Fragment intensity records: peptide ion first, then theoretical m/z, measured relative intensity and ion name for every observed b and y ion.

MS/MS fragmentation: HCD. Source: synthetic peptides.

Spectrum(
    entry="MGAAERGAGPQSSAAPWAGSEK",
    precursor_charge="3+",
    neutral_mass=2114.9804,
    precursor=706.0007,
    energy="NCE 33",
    masses=np.array([147.113, 189.069, 260.106, 276.155, 331.143, 363.187, 387.693, 420.209, 423.211, 449.714, 458.730, 491.246, 513.743, 557.259, 600.775, 616.287, 636.294, 673.309, 677.325, 744.346, 774.378, 801.367, 845.415, 893.429, 916.452, 928.948, 964.466, 992.977, 1003.484, 1026.479, 1090.516, 1315.628, 1342.617]),
    heights=np.array([8, 22, 19, 4, 4, 6, 29, 22, 4, 6, 7, 30, 19, 7, 3, 6, 3, 3, 14, 14, 100, 35, 36, 6, 22, 10, 8, 17, 17, 11, 25, 4, 9]),
    ion=["y1", "b2", "b3", "y2", "b4", "y3", "y7 2+", "y4", "y8 2+", "b10 2+", "y9 2+", "y5", "b11 2+", "b12 2+", "b13 2+", "b6", "b14 2+", "b7", "y6", "b8", "y7", "b9", "y8", "y18 2+", "y9", "y19 2+", "y20 2+", "y21 2+", "y10", "b11", "y11", "y13", "b15"]
)

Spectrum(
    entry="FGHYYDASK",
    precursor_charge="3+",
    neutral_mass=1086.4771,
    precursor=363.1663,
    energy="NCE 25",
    masses=np.array([147.113, 153.095, 171.582, 205.097, 210.608, 234.145, 253.113, 292.140, 305.182, 334.645, 342.156, 373.671, 392.158, 420.209, 427.677, 442.201, 470.712, 505.219, 583.272, 668.283, 746.336, 783.310, 854.347]),
    heights=np.array([22, 1, 2, 1, 1, 30, 1, 1, 39, 1, 31, 2, 8, 41, 1, 15, 100, 8, 23, 3, 38, 5, 2]),
    ion=["y1", "y3 2+", "b3 2+", "b2", "y4 2+", "y2", "b4 2+", "y5 2+", "y3", "b5 2+", "b3", "y6 2+", "b6 2+", "y4", "b7 2+", "y7 2+", "y8 2+", "b4", "y5", "b5", "y6", "b6", "b7"]
)

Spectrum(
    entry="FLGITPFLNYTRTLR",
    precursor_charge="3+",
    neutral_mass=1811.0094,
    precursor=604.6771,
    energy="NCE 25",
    masses=np.array([175.119, 261.160, 288.203, 318.181, 431.265, 462.257, 518.799, 532.313, 592.333, 629.366, 640.859, 691.383, 747.925, 776.434, 776.436, 832.978]),
    heights=np.array([1, 11, 1, 6, 2, 1, 1, 1, 1, 1, 17, 27, 5, 100, 100, 7]),
    ion=["y1", "b2", "y2", "b3", "b4", "y7 2+", "y8 2+", "b5", "y9 2+", "b6", "y10 2+", "y11 2+", "y12 2+", "b7", "y13 2+", "y14 2+"]
)

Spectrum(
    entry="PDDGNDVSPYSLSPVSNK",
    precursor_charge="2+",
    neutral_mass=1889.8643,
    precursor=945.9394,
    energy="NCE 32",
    masses=np.array([147.113, 213.087, 261.156, 328.114, 348.188, 385.135, 499.178, 544.309, 614.205, 631.341, 713.274, 744.425, 800.306, 831.457, 994.520, 1091.573, 1147.454, 1178.605, 1277.674, 1347.570, 1563.765]),
    heights=np.array([14, 14, 23, 29, 49, 7, 14, 100, 42, 52, 19, 15, 31, 18, 12, 98, 9, 28, 16, 7, 6]),
    ion=["y1", "b2", "y2", "b3", "y3", "b4", "b5", "y5", "b6", "y6", "b7", "y7", "b8", "y8", "y9", "y10", "b11", "y11", "y12", "b13", "y15"]
)

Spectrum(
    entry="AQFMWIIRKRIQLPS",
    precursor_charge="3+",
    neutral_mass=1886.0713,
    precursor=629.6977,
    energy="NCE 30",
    masses=np.array([106.050, 200.103, 203.103, 347.171, 444.245, 499.317, 612.401, 705.441, 770.961, 786.453, 842.995, 844.495, 908.524]),
    heights=np.array([2, 27, 40, 4, 1, 1, 5, 14, 21, 3, 7, 100, 3]),
    ion=["y1", "b2", "y2", "b3", "y4", "y8 2+", "y10 2+", "y11 2+", "y12 2+", "b12 2+", "b13 2+", "y13 2+", "y14 2+"]
)

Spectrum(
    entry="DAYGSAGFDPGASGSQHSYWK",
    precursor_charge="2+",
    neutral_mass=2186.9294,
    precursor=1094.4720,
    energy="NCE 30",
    masses=np.array([147.113, 187.071, 333.192, 350.135, 407.156, 494.188, 496.255, 565.225, 583.287, 622.247, 652.805, 720.346, 769.315, 812.363, 847.882, 848.405, 884.342, 891.398, 919.908, 935.437, 992.458, 1001.440, 1079.490, 1150.528, 1207.549, 1304.602, 1419.629, 1566.697, 1623.719, 1694.756, 1838.809]),
    heights=np.array([4, 4, 9, 8, 11, 8, 5, 6, 12, 7, 20, 14, 3, 3, 3, 8, 5, 2, 4, 3, 9, 5, 15, 6, 8, 100, 14, 2, 10, 3, 3]),
    ion=["y1", "b2", "y2", "b3", "b4", "b5", "y3", "b6", "y4", "b7", "y12 2+", "y5", "b8", "y15 2+", "y16 2+", "y6", "b9", "y17 2+", "y18 2+", "y7", "y8", "y19 2+", "y9", "y10", "y11", "y12", "y13", "y14", "y15", "y16", "y18"]
)

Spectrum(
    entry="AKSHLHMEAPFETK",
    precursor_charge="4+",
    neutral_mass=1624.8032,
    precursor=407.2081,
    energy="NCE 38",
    masses=np.array([147.113, 200.139, 248.160, 269.161, 287.171, 311.166, 312.157, 337.690, 377.203, 403.211, 417.210, 424.230, 467.732, 503.250, 524.271, 537.314, 621.324, 674.373, 805.414, 934.456, 1005.493]),
    heights=np.array([85, 16, 100, 6, 4, 17, 7, 51, 23, 32, 4, 9, 47, 29, 49, 12, 23, 31, 3, 7, 3]),
    ion=["y1", "b2", "y2", "b5 2+", "b3", "y5 2+", "b8 3+", "b6 2+", "y3", "b7 2+", "b11 3+", "b4", "b8 2+", "b9 2+", "y4", "b5", "y5", "b6", "b7", "b8", "b9"]
)

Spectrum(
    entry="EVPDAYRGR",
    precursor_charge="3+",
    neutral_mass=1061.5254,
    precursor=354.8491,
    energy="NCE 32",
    masses=np.array([175.119, 232.140, 276.156, 311.675, 369.188, 388.242, 417.714, 622.342]),
    heights=np.array([37, 10, 3, 100, 70, 4, 76, 3]),
    ion=["y1", "y2", "y4 2+", "y5 2+", "y6 2+", "y3", "y7 2+", "y5"]
)